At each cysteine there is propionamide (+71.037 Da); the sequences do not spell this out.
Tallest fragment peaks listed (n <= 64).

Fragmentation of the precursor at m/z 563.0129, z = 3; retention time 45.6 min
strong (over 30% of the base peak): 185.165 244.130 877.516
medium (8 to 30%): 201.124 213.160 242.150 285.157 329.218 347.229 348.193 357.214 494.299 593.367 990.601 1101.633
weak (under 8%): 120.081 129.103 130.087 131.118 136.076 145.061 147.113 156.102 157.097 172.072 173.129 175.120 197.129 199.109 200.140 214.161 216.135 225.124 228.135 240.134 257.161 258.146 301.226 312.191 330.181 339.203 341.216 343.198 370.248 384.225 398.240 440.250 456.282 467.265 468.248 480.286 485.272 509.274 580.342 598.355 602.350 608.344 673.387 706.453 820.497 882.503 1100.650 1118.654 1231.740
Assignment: VISGVLQLGNIVFK[+72.0211]K, fair
Neutral mass: 1686.017 Da
Fragment annotation: 120.081 (Imm-F), 129.103 (y1-H2O), 130.087 (y1-NH3), 145.061 (internal-SG), 147.113 (y1), 157.097 (internal-GV), 172.072 (internal-GN), 173.129 (internal-IS-CO), 185.165 (a2), 200.140 (internal-NI-CO), 201.124 (internal-IS), 213.160 (b2), 228.135 (internal-NI), 240.134 (internal-ISG-H2O), 242.150 (internal-LQ), 244.130 (internal-SGV), 258.146 (internal-ISG), 285.157 (internal-LGN), 329.218 (y2-H2O), 339.203 (b4-H2O), 341.216 (internal-VLQ), 347.229 (y2), 348.193 (internal-FK[+72.0211]), 357.214 (b4), 384.225 (internal-GNIV), 398.240 (internal-GVLQ), 456.282 (b5), 494.299 (y3), 593.367 (y4), 706.453 (y5), 820.497 (y6), 877.516 (y7), 990.601 (y8), 1101.633 (y9-NH3), 1118.654 (y9), 1231.740 (y10)

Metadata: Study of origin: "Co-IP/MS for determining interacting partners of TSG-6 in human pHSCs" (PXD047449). Sample from Homo sapiens. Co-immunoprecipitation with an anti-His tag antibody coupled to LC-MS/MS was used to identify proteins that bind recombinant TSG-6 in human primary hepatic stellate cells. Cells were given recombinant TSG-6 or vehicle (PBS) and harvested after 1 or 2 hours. Sample conditions: material: primary hepatic stellate cells; treatment: vehicle (PBS); time: 1 h; extract: anti-His tag co-immunoprecipitation. The enzyme used for digestion was trypsin. Instrument and fragmentation method: Orbitrap Fusion, HCD.